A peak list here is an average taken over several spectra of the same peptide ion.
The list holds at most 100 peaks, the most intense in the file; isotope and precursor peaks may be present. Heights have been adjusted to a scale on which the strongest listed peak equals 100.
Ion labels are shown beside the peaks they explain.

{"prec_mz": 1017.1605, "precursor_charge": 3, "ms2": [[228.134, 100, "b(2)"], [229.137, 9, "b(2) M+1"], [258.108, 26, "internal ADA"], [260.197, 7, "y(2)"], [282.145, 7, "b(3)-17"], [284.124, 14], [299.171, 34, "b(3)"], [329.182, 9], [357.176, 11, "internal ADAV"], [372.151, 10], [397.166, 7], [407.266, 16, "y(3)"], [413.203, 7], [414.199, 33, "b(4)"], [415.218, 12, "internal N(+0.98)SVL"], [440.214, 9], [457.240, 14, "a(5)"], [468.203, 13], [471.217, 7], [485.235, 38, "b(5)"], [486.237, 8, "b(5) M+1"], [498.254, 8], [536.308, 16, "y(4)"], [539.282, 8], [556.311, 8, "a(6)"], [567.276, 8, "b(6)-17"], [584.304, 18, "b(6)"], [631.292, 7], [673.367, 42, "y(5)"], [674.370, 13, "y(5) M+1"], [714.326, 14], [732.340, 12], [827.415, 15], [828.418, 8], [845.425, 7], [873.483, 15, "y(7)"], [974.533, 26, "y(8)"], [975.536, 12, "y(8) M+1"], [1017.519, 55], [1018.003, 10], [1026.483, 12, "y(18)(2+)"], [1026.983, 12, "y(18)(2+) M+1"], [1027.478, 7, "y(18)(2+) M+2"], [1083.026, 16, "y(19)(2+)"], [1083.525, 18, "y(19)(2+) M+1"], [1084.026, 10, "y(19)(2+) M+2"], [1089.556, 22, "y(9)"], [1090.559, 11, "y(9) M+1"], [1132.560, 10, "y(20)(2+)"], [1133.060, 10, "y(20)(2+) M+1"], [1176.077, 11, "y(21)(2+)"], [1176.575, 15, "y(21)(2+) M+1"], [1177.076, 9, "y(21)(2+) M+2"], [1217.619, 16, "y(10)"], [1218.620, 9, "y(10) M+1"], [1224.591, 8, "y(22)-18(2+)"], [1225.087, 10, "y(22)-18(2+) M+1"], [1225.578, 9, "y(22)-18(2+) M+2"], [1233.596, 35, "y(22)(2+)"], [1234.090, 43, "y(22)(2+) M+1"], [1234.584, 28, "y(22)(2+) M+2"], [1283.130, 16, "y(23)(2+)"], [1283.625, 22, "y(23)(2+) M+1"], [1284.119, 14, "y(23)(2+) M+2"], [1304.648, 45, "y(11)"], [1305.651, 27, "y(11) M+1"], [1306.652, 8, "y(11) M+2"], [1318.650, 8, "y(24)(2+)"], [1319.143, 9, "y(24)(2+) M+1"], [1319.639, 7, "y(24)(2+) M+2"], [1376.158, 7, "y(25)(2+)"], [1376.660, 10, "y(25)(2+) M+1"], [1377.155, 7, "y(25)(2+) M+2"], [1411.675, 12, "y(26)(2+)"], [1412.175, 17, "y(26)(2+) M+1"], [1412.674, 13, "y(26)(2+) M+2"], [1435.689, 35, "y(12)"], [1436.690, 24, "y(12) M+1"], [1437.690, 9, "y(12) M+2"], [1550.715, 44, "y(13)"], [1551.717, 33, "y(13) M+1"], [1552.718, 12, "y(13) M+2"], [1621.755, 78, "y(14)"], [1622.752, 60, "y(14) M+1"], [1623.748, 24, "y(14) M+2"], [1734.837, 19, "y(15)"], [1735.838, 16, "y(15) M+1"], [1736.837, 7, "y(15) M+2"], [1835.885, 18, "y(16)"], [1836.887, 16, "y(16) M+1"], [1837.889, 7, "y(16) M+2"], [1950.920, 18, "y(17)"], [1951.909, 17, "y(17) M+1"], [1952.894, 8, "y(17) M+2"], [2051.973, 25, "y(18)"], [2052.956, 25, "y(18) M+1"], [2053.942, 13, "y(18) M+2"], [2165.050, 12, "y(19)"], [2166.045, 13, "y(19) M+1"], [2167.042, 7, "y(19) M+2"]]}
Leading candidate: NIADAVN(+0.98)SVLTDTIADMSQDTSIHEFIK (confident)
Modifications: deamidation on N7; Taxon: Escherichia coli

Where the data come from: Source species: Escherichia coli. Peptides were fragmented with HCD.